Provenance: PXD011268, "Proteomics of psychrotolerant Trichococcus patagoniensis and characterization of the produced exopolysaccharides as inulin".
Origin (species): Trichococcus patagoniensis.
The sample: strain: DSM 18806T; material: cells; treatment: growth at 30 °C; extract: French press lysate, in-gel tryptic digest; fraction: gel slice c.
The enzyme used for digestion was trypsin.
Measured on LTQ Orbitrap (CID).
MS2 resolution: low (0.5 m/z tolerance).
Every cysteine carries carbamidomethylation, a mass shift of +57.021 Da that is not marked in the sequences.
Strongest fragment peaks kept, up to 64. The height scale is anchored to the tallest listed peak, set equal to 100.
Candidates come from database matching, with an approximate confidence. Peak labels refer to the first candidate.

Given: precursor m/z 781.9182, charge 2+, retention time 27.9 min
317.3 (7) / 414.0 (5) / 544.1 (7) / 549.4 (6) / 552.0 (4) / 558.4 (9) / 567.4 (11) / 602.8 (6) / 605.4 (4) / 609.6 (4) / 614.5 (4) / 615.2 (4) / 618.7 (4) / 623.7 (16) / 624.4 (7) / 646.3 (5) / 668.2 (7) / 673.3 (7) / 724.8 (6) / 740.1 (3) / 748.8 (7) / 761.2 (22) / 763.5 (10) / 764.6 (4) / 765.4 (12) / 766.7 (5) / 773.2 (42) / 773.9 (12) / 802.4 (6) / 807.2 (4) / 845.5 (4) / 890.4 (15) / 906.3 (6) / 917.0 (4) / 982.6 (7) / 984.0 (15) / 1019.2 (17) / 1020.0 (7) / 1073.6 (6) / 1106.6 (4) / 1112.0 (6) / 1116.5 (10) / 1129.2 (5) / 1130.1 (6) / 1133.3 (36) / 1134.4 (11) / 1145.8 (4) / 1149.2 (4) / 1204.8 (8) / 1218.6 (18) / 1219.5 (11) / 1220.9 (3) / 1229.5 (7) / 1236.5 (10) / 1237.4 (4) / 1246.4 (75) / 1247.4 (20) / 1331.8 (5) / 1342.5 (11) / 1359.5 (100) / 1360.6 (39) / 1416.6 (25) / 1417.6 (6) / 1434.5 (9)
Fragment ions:
1359.5 → b11
1246.4 → b10
773.2 → p-H2O++
1360.6 → b11 M+1
1133.3 → b9
1416.6 → b12
761.2 → b6
1247.4 → b10 M+1
1019.2 → b8
623.7 → b10++
890.4 → b7
567.4 → b9++
1134.4 → b9 M+1
1342.5 → b11-NH3
1236.5 → y10
673.3 → y6
544.1 → y5
1229.5 → b10-NH3
1020.0 → b8 M+1
668.2 → y11++
1417.6 → b12 M+1
724.8 → y12++
802.4 → y7
1073.6 → y9
646.3 → b5
1237.4 → y10 M+1
618.7 → y10++
Shortlist:
- NLVYRDEENILGK [secure, 99%]
Mods: none
Elemental formula: C68H111N19O23
Share of listed intensity explained: 68%
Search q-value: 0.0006
Protein's organism: Trichococcus patagoniensis
Precursor neutral mass: 1561.822 Da